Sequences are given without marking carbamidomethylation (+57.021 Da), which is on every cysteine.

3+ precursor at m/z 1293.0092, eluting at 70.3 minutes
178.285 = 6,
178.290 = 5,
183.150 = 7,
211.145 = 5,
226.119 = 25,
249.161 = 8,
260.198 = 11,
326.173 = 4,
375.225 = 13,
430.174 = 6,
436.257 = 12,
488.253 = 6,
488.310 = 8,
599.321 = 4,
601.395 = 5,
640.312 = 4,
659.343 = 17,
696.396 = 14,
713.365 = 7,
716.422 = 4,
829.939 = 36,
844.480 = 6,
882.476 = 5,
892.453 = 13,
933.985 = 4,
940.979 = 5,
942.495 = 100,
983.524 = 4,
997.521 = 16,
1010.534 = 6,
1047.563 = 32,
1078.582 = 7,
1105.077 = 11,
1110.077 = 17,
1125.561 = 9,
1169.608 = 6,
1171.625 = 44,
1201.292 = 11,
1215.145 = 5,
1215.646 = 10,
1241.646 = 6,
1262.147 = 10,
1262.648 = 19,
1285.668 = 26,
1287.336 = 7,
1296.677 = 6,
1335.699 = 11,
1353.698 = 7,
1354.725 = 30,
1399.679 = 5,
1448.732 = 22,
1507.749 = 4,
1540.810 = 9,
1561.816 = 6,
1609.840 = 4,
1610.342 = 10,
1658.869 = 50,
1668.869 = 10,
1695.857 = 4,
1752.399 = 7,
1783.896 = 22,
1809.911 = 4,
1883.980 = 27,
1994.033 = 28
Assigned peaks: y2+ +LK = 260.20, y3+ +D = 375.23, y4+ +I = 488.31, y5+ +I = 601.40, y6+ +D = 716.42, y7+ +Q = 844.48, y10+ +PTE = 1171.63, y11+ +N = 1285.67, y12+ +Y = 1448.73, y13+ +I = 1561.82, y14+ +P = 1658.87, y14++ = 829.94, y16+ +PQ = 1883.98, y16++ = 942.50, y18++ +PL = 1047.56, y19++ +D = 1105.08, y21++ +WQ = 1262.15, y27++ = 1609.84, b6+ = 659.34, b11+ = 1241.65, b12+ +I = 1354.73, b13+ +W = 1540.81, b14+ +Q = 1668.87, b15+ +D = 1783.90, b15++ = 892.45, b16++ +P = 940.98, b17+ +L = 1994.03, b17++ = 997.52, b19++ +PQ = 1110.08, b21++ +PI = 1215.15, b22++ +Y = 1296.68, b23++ +N = 1353.70, y16-NH3++ = 933.99, a2+ = 249.16, parent-NH3+++ = 1287.34, internal PL-CO = 183.15, internal PL = 211.15, internal PQ = 226.12, internal PEV = 326.17, internal WQD = 430.17, internal PLPQ = 436.26, internal PIYN = 488.25, internal PQPIY = 599.32, internal PKEDLI = 696.40, internal PQPIYN = 713.37, b21++ isotope = 1215.65, y21++ isotope = 1262.65, y27++ isotope = 1610.34
Top candidate: YIGPEVPKEDLIWQDPLPQPIYNPTEQDIIDLK
How sure: 99%
Close rivals: none in contention
Mods: none
Chemical formula: C180H274N40O55
Calculated mass: 3875.9873 Da
Matched intensity: 88%
Bond coverage: 19 of 32
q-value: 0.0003
Source protein: Catalase-peroxidase 1 (katG1, Q7A978)
Residues: 422-454
Species: Escherichia coli

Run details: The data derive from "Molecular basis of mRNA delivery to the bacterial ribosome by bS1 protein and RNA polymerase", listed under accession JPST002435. The sample was taken from Escherichia coli. Recorded for this sample: fraction: peptide SEC fraction 5. Protein cleavage by trypsin. Data were collected with HCD fragmentation on Orbitrap Fusion Lumos.